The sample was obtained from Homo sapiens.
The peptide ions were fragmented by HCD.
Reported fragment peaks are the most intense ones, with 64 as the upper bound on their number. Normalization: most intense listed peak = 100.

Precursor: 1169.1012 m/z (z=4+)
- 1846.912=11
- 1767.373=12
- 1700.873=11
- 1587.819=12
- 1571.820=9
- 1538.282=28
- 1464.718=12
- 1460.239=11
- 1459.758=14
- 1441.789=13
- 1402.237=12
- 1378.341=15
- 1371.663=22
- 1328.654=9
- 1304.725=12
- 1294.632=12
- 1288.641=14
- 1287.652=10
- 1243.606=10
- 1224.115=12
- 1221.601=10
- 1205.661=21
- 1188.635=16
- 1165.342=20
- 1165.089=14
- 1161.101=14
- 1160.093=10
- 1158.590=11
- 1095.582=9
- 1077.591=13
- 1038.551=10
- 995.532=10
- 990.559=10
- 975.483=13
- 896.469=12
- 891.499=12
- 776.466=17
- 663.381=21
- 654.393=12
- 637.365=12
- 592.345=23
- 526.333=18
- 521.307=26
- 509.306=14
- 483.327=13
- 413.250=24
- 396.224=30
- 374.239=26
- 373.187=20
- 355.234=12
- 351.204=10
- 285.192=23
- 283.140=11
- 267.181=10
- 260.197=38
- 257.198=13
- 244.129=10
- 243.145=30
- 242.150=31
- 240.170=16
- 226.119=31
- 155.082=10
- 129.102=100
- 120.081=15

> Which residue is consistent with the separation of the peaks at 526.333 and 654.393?
Measured gap 128.060 versus residue mass 128.059: a match to glutamine (Q).

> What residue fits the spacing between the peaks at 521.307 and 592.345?
The gap is 71.038, which matches alanine (A), residue mass 71.037.

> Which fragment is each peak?
260.197: y2
374.239: y3
521.307: y4
592.345: y5
663.381: y6
776.466: y7
891.499: y8
990.559: y9
1077.591: y10
1205.661: y11
1304.725: y12
1441.789: y13
1846.912: y16
1038.551: y18(2+)
1224.115: y21(2+)
1288.641: y22(2+)
1538.282: y27(2+)
1587.819: y28(2+)
285.192: b2
413.250: b3
526.333: b4
654.393: b5
1371.663: b11
1188.635: y11-17
1700.873: y30-17(2+)
267.181: b2-18
396.224: b3-17
509.306: b4-17
637.365: b5-17
896.469: b7-17
995.532: b8-17
257.198: a2
242.150: int. LQ
243.145: int. NK
244.129: int. DK
355.234: int. LQI
120.081: Imm-F

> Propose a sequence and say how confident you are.
(+43.01)-KLQIQC(+57.02)VVEDDKVGTDLLEEEITKFEEHVQSVDIAAFNKI - 99%

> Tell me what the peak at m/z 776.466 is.
Identity of m/z 776.466: y7 - the last 7 residues (IAAFNKI), charge 1+.